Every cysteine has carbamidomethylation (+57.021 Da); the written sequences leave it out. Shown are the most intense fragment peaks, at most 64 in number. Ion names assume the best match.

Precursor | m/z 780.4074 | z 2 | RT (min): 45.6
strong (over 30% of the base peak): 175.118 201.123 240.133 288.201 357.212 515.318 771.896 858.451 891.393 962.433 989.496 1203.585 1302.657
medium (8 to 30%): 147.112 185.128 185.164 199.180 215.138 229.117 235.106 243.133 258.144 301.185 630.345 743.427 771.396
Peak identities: 147.112: y1; 301.185: y3; 515.318: y5; 630.345: y6; 743.427: y7; 858.451: y8; 989.496: y9; 1203.585: y11; 1302.657: y12; 258.144: b2; 357.212: b3; 240.133: b2-H2O; 771.396: precursor-H2O 2+; 201.123: int DL-CO; 215.138: int TI; 229.117: int DL; 771.896: precursor-H2O 2+ M+1
Best match: EKVDVMDLDTIGPK
Conf.: confident, 99%
Next best: none in contention
Precursor error: +5.8 ppm
Matched intensity: 70%
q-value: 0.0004
Order not shown by the fragments: E1-K2, D4-V5, T10-I11, G12-P13

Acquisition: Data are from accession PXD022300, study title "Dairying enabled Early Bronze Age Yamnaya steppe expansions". Sample conditions: organism: Homo sapiens; material: dental calculus (ancient). The proteins were cleaved with trypsin. The measurements were made on Q Exactive HF.